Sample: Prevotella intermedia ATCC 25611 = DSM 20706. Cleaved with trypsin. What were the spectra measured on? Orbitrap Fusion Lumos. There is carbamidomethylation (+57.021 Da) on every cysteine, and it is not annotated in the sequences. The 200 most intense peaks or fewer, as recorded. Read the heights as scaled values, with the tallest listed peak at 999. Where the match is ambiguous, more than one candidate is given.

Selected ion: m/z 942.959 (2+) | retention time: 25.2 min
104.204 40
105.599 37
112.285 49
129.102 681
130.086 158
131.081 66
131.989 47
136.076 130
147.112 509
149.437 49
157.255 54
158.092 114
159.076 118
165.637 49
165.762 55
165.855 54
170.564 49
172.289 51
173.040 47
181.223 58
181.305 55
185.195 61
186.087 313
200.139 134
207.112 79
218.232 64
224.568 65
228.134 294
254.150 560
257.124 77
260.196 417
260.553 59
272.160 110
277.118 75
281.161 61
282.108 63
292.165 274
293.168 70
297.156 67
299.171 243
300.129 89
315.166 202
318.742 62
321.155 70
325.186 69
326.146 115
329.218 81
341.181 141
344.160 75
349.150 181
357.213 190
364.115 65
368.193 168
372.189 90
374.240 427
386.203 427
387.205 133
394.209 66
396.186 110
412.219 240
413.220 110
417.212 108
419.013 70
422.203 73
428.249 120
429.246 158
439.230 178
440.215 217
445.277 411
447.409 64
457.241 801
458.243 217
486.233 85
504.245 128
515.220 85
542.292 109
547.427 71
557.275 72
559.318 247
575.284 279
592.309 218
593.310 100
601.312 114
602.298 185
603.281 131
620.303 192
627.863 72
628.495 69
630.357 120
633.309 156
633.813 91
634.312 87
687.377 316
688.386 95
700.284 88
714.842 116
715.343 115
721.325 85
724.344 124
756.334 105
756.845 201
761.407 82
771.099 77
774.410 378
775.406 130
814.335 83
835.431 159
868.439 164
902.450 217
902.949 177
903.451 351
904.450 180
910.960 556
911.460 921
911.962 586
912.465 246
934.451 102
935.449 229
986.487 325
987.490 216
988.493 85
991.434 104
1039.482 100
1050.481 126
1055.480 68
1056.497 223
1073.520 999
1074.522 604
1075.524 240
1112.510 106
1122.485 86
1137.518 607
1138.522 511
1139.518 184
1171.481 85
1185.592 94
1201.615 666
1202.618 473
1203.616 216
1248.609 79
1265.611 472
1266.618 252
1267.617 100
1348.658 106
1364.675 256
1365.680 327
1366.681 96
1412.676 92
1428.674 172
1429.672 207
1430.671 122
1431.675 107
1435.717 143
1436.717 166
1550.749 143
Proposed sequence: ASLNAYKSM[Oxidation]ESGANANLK (0.99)
PTMs: oxidation on M9 | Formula: C78H129N23O29S | Calculated mass: 1883.9047 Da | Backbone bonds with an ion: 16 of 17 | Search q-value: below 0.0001 | Measured neutral mass: 1883.903 Da | Residues whose order the peaks leave open: A1-S2
Fragment assignments: 129.102 y1-H2O, 130.086 y1-NH3, 131.081 a2, 136.076 imm Y, 147.112 y1, 158.092 internal NA-CO, 159.076 b2, 186.087 internal NA, 200.139 internal LN-CO, 228.134 internal LN, 254.150 b3-H2O, 257.124 internal ANA, 260.196 y2, 272.160 b3, 292.165 internal YK, 293.168 internal YK M+1, 297.156 internal SLN-H2O, 299.171 internal LNA, 300.129 internal NAN, 315.166 internal SLN, 349.150 internal NAY, 357.213 y3-NH3, 364.115 internal SM[Oxidation]E, 368.193 b4-H2O, 374.240 y3, 386.203 b4, 387.205 b4 M+1, 428.249 y4-NH3, 429.246 a5, 439.230 b5-H2O, 440.215 b5-NH3, 445.277 y4, 457.241 b5, 458.243 b5 M+1, 542.292 y5-NH3, 559.318 y5, 592.309 a6, 593.310 a6 M+1, 601.312 y12-CH4SO++, 602.298 b6-H2O, 603.281 b6-NH3, 620.303 b6, 630.357 y6, 633.309 y12++, 633.813 y12++ M+1, 634.312 y12++ M+2, 687.377 y7, 688.386 y7 M+1, 714.842 y13++, 715.343 y13++ M+1, 774.410 y8, 835.431 b8, 903.451 y9, 904.450 y9 M+1, 910.960 parent-CH4SO++, 911.460 parent-CH4SO++ M+1, 911.962 parent-CH4SO++ M+2, 912.465 parent-CH4SO++ M+3, 934.451 parent-NH3++, 986.487 y10-CH4SO, 987.490 y10-CH4SO M+1, 988.493 y10-CH4SO M+2, 1050.481 y10, 1073.520 y11-CH4SO, 1074.522 y11-CH4SO M+1, 1075.524 y11-CH4SO M+2, 1137.518 y11, 1138.522 y11 M+1, 1139.518 y11 M+2, 1201.615 y12-CH4SO, 1202.618 y12-CH4SO M+1, 1203.616 y12-CH4SO M+2, 1265.611 y12, 1266.618 y12 M+1, 1267.617 y12 M+2, 1364.675 y13-CH4SO, 1365.680 y13-CH4SO M+1, 1366.681 y13-CH4SO M+2, 1428.674 y13, 1429.672 y13 M+1, 1430.671 y13 M+2, 1431.675 y13 M+3, 1435.717 y14-CH4SO, 1436.717 y14-CH4SO M+1